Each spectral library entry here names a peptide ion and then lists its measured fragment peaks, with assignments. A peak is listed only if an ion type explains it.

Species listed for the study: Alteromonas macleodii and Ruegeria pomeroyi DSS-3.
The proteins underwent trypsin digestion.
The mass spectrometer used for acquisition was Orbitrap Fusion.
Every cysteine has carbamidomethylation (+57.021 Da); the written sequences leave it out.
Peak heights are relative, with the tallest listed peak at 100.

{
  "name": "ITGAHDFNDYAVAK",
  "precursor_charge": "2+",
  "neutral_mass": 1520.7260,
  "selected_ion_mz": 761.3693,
  "MZ": [171.113, 187.144, 197.128, 200.140, 209.103, 215.139, 218.150, 235.108, 244.165, 253.093, 254.150, 272.161, 317.218, 367.170, 381.151, 388.255, 452.263, 480.258, 486.214, 551.318, 590.275, 595.285, 625.793, 654.306, 666.346, 704.827, 742.349, 780.395, 856.396, 927.454, 971.419, 1042.478, 1106.486, 1134.485, 1179.546, 1187.521, 1188.504, 1205.522, 1304.589, 1307.603],
  "relInt": [8, 18, 9, 19, 7, 13, 100, 6, 32, 21, 24, 11, 30, 10, 11, 16, 17, 17, 16, 21, 39, 20, 7, 17, 7, 27, 10, 10, 7, 19, 48, 33, 8, 22, 18, 9, 6, 48, 17, 8],
  "label": ["int. AV", "a2", "b2-H2O", "y2-H2O", "int. AH", "b2", "y2", "int. YA", "a3", "int. HD", "b3-H2O", "b3", "y3", "int. TGAH", "int. GAHD", "y4", "a5", "b5", "b9++", "y5", "y10++", "b6", "y11++", "y12++", "y6", "y13++", "b7", "y7", "b8", "y8", "b9", "y9", "a10", "b10", "y10", "b11-H2O", "b11-NH3", "b11", "b12", "y12"]
}
Assignment confidence: 99%

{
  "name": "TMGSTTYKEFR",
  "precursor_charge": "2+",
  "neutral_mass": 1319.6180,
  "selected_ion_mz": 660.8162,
  "MZ": [158.091, 175.119, 189.070, 205.100, 233.095, 290.117, 292.164, 322.187, 359.138, 377.148, 422.224, 451.230, 460.181, 472.747, 516.261, 535.767, 544.772, 579.325, 610.289, 651.812, 742.387, 843.437, 944.484, 1031.513, 1070.530, 1071.518, 1088.536],
  "relInt": [4, 23, 3, 81, 26, 11, 3, 36, 2, 2, 3, 11, 2, 5, 9, 5, 30, 17, 13, 6, 25, 25, 24, 15, 10, 7, 100],
  "label": ["y1-NH3", "y1", "int. MG", "a2", "b2", "b3", "int. YK", "y2", "b4-H2O", "b4", "y6++", "y3", "b5-H2O", "y7++", "y8++", "y9-H2O++", "y9++", "y4", "y10++", "prec-H2O++", "y5", "y6", "y7", "y8", "y9-H2O", "y9-NH3", "y9"]
}
Assignment confidence: 99%

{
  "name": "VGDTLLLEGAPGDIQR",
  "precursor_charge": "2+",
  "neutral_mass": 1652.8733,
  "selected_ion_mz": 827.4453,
  "MZ": [175.119, 187.144, 197.129, 199.180, 214.155, 215.139, 217.081, 226.118, 227.175, 242.149, 256.092, 270.109, 272.124, 274.103, 303.177, 328.224, 355.161, 373.171, 387.187, 416.261, 458.262, 468.245, 486.257, 599.343, 668.332, 685.361, 756.398, 813.420, 924.454, 942.463, 1055.546, 1168.630, 1281.717],
  "relInt": [28, 8, 16, 11, 16, 22, 7, 24, 14, 19, 8, 7, 12, 16, 8, 14, 11, 12, 21, 41, 12, 12, 21, 13, 8, 84, 22, 100, 12, 88, 98, 56, 8],
  "label": ["y1", "int. TL-CO", "int. TL-H2O", "int. LL-CO", "int. IQ-CO", "int. TL", "int. DT", "int. GAP", "int. LL", "int. IQ", "int. GDT-H2O", "int. PGD", "b3", "int. GDT", "y2", "int. TLL", "b4-H2O", "b4", "int. GDTL", "y3", "a5", "b5-H2O", "b5", "b6", "y6-NH3", "y6", "y7", "y8", "y9-H2O", "y9", "y10", "y11", "y12"]
}
Assignment confidence: 99%

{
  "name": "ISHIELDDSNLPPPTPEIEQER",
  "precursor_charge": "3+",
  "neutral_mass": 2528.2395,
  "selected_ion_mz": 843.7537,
  "MZ": [175.119, 183.149, 195.112, 199.108, 211.144, 227.102, 251.150, 287.134, 338.181, 450.725, 580.308, 598.301, 646.826, 674.348, 693.399, 808.424, 900.439, 923.439, 992.466, 1010.478, 1098.540, 1106.511, 1124.523, 1195.593, 1209.606, 1237.606, 1292.647],
  "relInt": [24, 11, 8, 13, 14, 15, 11, 18, 23, 18, 25, 100, 84, 8, 13, 10, 35, 14, 10, 10, 51, 18, 44, 66, 8, 37, 55],
  "label": ["y1", "int. LP-CO", "int. PP", "int. PT", "int. LP", "int. PE", "int. HI", "y2-NH3", "b3", "y7++", "b5", "y10++", "y11++", "y5", "b6", "b7", "y7", "b8", "b9-H2O", "b9", "y9", "b10-H2O", "b10", "y10", "a11", "b11", "y11"]
}
Assignment confidence: 99%